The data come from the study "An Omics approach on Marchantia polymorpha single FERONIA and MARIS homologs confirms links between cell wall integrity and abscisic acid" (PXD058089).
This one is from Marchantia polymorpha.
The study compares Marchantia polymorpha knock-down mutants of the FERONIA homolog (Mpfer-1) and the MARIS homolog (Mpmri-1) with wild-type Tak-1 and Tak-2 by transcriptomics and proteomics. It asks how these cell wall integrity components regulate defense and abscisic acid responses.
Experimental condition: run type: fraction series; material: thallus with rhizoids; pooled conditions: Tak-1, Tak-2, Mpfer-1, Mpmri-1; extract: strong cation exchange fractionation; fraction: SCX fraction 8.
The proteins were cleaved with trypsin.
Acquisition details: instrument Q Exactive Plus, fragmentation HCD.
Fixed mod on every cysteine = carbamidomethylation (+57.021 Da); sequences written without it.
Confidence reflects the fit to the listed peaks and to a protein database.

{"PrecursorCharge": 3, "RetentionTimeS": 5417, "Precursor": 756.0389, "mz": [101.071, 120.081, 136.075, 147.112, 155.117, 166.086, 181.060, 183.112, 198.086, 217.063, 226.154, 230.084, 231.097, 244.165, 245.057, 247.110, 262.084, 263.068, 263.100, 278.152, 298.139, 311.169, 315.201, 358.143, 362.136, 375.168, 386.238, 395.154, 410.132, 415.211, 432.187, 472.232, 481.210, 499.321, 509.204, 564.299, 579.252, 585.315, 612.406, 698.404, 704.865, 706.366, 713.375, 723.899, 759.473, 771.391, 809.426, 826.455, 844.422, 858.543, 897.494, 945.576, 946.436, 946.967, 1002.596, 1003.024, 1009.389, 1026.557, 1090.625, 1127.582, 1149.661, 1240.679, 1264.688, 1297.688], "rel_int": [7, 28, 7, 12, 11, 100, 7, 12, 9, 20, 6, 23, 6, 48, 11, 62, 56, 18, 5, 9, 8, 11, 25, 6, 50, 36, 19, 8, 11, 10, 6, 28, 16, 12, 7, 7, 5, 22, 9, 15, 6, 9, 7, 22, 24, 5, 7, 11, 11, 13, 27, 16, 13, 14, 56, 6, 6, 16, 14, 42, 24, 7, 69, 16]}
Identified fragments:
mz,ion
101.071,imm(Q)
120.081,imm(F)
147.112,y1
198.086,b2-CH4SO
245.057,b2-NH3
262.084,b2
278.152,y2
311.169,b3-CH4SO
358.143,b3-NH3
375.168,b3
415.211,y3
432.187,b4
472.232,y4
564.299,y10 2+
579.252,b5
585.315,y5
698.404,y6
704.865,y13-NH3 2+
713.375,y13 2+
809.426,y7-NH3
826.455,y7
844.422,y15 2+
897.494,y8
1127.582,y10
1297.688,y12
Interpretation: M(ox)NLGFFDQGLTEAQLLGHMK (0.99)
Elemental formula: C100H156N26O30S2
Calculated monoisotopic mass: 2265.0922 Da
Precursor error: +1.2 ppm
Intensity explained: 33%
From protein: Glycine cleavage system P protein (AXG93_1062s1130, A0A176W5Y8)
Residues: 124-143
Order not shown by the fragments: M1-N2, F6-D7, G9-L10, T11-E12
Likely co-fragmented peptide: VM(ox)DFGSVFLLAAPK [z=2] - y2 244.165, b2 247.110, y3 315.201, b3 362.136, y4 386.238, y5 499.321, b4 509.204, y6 612.406, y7 759.473, y8 858.543, y9 945.576, y10 1002.596, y11 1149.661, y12 1264.688